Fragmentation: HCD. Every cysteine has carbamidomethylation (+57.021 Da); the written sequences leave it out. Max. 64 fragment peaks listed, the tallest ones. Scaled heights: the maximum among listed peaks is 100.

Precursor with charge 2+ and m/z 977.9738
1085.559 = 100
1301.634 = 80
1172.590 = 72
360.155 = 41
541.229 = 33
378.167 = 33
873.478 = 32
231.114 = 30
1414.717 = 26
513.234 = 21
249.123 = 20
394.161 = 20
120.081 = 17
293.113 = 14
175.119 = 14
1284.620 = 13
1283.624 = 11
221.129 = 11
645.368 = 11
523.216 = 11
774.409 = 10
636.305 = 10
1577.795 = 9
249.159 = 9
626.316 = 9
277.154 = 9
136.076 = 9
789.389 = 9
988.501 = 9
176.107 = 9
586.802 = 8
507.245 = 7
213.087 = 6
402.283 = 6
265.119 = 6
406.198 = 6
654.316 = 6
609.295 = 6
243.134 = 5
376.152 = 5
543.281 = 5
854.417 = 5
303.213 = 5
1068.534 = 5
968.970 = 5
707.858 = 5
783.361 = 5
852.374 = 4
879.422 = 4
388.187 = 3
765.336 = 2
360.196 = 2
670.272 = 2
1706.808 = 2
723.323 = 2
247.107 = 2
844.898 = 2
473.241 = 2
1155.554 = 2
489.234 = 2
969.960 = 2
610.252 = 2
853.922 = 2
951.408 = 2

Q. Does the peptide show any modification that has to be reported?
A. No, none.

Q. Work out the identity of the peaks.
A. 175.119 y1 +R, 303.213 y2 +K, 402.283 y3 +V, 645.368 y5 +NE, 774.409 y6 +E, 873.478 y7 +V, 988.501 y8 +D, 1085.559 y9 +P, 543.281 y9(2+), 1172.590 y10 +S, 586.802 y10(2+), 1301.634 y11 +E, 1414.717 y12 +I, 707.858 y12(2+), 789.389 y13(2+) +Y, 1706.808 y14 +E, 853.922 y14(2+), 249.123 b2 +FT, 378.167 b3 +E, 541.229 b4 +Y, 654.316 b5 +I, 783.361 b6 +E, 1068.534 y9-NH3, 1155.554 y10-NH3, 1283.624 y11-H2O, 231.114 b2-H2O, 360.155 b3-H2O, 523.216 b4-H2O, 636.305 b5-H2O, 852.374 b7-H2O, 221.129 a2, 513.234 a4, 626.316 a5, 968.970 p-H2O(2+), 213.087 internal-PD, 243.134 internal-IE, 249.159 internal-YI-CO, 265.119 internal-EY-CO, 277.154 internal-YI, 293.113 internal-EY, 376.152 internal-TEY-H2O, 388.187 internal-EYI-H2O, 394.161 internal-TEY, 406.198 internal-EYI, 507.245 internal-TEYI, 120.081 Imm-F, 136.076 Imm-Y, 1284.620 y11-H2O+i

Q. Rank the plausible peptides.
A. FTEYIESPDVENEVKR
Conf.: 0.99

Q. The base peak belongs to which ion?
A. The ion y9 accounts for m/z 1085.559: the last 9 residues (PDVENEVKR), charge 1+.